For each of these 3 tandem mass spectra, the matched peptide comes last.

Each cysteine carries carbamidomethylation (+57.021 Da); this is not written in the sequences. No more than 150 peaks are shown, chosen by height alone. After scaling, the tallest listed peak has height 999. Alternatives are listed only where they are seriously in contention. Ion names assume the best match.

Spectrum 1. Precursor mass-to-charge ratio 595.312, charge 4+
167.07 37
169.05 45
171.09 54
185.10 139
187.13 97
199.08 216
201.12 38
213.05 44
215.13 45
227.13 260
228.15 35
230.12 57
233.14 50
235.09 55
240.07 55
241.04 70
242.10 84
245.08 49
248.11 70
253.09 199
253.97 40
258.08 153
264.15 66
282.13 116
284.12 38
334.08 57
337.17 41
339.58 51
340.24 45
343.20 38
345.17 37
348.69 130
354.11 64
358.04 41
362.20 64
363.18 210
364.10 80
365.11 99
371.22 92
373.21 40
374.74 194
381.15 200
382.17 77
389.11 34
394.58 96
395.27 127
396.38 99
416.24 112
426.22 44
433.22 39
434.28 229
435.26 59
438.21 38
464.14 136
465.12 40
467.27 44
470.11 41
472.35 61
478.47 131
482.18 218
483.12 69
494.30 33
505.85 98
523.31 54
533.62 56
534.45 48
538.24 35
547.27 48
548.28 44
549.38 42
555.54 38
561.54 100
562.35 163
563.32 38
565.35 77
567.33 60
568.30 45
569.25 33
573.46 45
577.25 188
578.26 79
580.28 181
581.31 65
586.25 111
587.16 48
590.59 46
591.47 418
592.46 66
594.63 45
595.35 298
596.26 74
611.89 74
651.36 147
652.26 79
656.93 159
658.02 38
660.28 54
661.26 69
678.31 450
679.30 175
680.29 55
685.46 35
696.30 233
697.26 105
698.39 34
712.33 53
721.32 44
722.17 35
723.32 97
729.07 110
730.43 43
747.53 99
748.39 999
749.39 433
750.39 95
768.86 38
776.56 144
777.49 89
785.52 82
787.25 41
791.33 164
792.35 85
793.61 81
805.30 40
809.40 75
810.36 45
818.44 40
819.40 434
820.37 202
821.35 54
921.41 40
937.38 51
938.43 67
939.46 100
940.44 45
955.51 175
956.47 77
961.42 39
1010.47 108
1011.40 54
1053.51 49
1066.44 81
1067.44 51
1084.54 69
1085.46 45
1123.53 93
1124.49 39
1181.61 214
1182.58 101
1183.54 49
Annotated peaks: y1 +R(+10.01) at 185.10, y2 +P at 282.13, y3 +L at 395.27, y4 +Q at 523.31, y5 +G at 580.28, y6 +A at 651.36, y7 +P at 748.39, y7++ at 374.74, y8 +A at 819.40, y9 +K(+8.01) at 955.51, y9++ at 478.47, y10 +E at 1084.54, y11 +P at 1181.61, y11++ at 591.47, y12++ +M at 656.93, y13++ +E at 721.32, y14++ +Q at 785.52, b2 +DH at 253.09, b3 +Q at 381.15, b4 +T at 482.18, b6 +IT at 696.30, b6++ at 348.69, b7 +I at 809.40, b8 +Q at 937.38, b9 +E at 1066.44, y5-H2O at 562.35, y14-H2O++ at 776.56, b2-H2O at 235.09, b3-H2O at 363.18, b4-H2O at 464.14, b5-H2O at 577.25, b6-H2O at 678.31, b7-H2O at 791.33, b4 isotope at 483.12, y5 isotope at 581.31, y6 isotope at 652.26, b6 isotope at 697.26, y7 isotope at 749.39, b7 isotope at 810.36, y8 isotope at 820.37, y9 isotope at 956.47, b9 isotope at 1067.44, y10 isotope at 1085.46, y11 isotope at 1182.58
Plausible peptides:
- DHQTITIQEMPEK(+8.01)APAGQLPR(+10.01) | confident

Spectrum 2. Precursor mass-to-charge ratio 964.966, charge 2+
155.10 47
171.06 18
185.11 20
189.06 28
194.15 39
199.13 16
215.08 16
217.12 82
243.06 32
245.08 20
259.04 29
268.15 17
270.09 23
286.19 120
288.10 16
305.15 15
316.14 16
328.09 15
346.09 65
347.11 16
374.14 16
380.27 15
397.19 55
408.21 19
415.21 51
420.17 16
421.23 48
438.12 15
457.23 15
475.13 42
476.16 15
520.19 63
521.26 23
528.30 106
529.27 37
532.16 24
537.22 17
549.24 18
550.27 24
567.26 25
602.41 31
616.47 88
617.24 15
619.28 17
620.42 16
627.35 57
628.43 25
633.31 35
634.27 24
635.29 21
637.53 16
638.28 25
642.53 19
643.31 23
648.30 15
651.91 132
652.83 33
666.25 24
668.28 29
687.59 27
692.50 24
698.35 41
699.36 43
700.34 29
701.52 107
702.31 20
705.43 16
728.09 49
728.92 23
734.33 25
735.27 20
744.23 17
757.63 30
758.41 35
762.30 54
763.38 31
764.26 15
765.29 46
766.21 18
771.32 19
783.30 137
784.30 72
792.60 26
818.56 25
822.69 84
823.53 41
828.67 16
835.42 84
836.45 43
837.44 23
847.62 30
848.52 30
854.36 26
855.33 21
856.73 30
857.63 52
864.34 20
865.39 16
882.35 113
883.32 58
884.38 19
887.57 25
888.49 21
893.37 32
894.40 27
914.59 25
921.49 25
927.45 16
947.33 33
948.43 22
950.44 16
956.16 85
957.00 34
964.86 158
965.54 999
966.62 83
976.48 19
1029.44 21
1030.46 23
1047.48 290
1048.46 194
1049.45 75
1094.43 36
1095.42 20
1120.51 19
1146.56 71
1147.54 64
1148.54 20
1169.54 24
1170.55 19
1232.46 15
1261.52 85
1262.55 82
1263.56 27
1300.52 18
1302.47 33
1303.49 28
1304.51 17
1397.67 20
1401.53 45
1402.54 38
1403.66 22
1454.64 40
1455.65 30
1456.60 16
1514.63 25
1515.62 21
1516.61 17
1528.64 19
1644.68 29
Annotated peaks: y1 +K(+8.01) at 155.10, y2 +M at 286.19, y3 +E at 415.21, y4 +L at 528.30, y5 +V at 627.35, y6 +A at 698.35, y7 +H at 835.42, y8 +D at 950.44, y9 +P at 1047.48, y10 +V at 1146.56, y11 +D at 1261.52, y12 +K(+8.01) at 1397.67, y12++ at 699.36, y13 +G at 1454.64, y13++ at 728.09, y14++ +E at 792.60, y16++ +DE at 914.59, b2 +TD at 217.12, b3 +E at 346.09, b4 +E at 475.13, b5 +G at 532.16, b6 +K(+8.01) at 668.28, b7 +D at 783.30, b8 +V at 882.35, b10 +PD at 1094.43, b11++ +H at 616.47, b12 +A at 1302.47, b12++ at 651.91, b13 +V at 1401.53, b13++ at 701.52, b14 +L at 1514.63, y2-H2O at 268.15, y3-H2O at 397.19, y9-H2O at 1029.44, y9-NH3 at 1030.46, b2-H2O at 199.13, b3-H2O at 328.09, b4-H2O at 457.23, b7-H2O at 765.29, b8-H2O at 864.34, a2 at 189.06, a8 at 854.36, precursor-H2O++ at 956.16, b4 isotope at 476.16, y4 isotope at 529.27, y5 isotope at 628.43, b7 isotope at 784.30, y7 isotope at 836.45, b8 isotope at 883.32, y9 isotope at 1048.46, b10 isotope at 1095.42, y10 isotope at 1147.54, y11 isotope at 1262.55, b12 isotope at 1303.49, b13 isotope at 1402.54, y13 isotope at 1455.65, b14 isotope at 1515.62
Plausible peptides:
- TDEEGK(+8.01)DVPDHAVLEMK(+8.01) | confident

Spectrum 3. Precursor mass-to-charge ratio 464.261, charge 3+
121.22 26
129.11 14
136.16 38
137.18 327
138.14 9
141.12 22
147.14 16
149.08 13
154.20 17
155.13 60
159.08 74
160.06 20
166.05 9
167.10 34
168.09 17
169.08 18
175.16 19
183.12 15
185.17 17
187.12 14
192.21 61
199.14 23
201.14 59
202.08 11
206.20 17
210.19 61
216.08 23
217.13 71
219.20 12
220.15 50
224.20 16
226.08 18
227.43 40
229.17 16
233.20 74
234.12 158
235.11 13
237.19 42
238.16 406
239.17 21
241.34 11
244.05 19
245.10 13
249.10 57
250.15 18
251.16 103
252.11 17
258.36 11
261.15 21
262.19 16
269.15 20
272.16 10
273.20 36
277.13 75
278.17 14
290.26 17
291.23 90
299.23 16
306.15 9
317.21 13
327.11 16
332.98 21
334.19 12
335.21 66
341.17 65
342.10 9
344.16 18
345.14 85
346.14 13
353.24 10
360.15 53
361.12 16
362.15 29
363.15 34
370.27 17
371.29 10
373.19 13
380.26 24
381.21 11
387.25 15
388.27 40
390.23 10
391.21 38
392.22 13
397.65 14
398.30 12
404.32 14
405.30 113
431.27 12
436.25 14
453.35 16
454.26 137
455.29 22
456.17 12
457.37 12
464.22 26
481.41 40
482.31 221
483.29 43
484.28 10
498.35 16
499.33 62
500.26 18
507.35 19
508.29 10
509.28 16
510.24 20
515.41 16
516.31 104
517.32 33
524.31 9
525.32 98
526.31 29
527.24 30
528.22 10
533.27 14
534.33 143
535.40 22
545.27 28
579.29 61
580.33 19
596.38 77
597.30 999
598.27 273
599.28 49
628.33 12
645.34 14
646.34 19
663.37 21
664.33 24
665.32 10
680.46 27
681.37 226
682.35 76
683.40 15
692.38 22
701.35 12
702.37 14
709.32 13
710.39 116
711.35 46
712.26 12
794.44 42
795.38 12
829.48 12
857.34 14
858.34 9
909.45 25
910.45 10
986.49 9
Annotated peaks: y1 +K(+8.01) at 155.13, y2 +K(+8.01) at 291.23, y3 +N at 405.30, y4 +E at 534.33, y5 +F at 681.37, y5++ at 341.17, y6 +L at 794.44, y7 +D at 909.45, b2 +R(+10.01)A at 238.16, b3 +P at 335.21, b4 +F at 482.31, b5 +D at 597.30, b6 +L at 710.39, y1-H2O at 137.18, y2-H2O at 273.20, y3-NH3 at 388.27, y4-H2O at 516.31, b2-H2O at 220.15, b5-H2O at 579.29, b6-H2O at 692.38, a2 at 210.19, a4 at 454.26, b4 isotope at 483.29, y4 isotope at 535.40, b5-H2O isotope at 580.33, b5 isotope at 598.27, y5 isotope at 682.35, b6 isotope at 711.35, y6 isotope at 795.38, y7 isotope at 910.45
Plausible peptides:
- R(+10.01)APFDLFENK(+8.01)K(+8.01) | confident

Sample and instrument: The sample was sourced from Homo sapiens. Run on Orbitrap Fusion. Fragment tolerance: 0.5 m/z.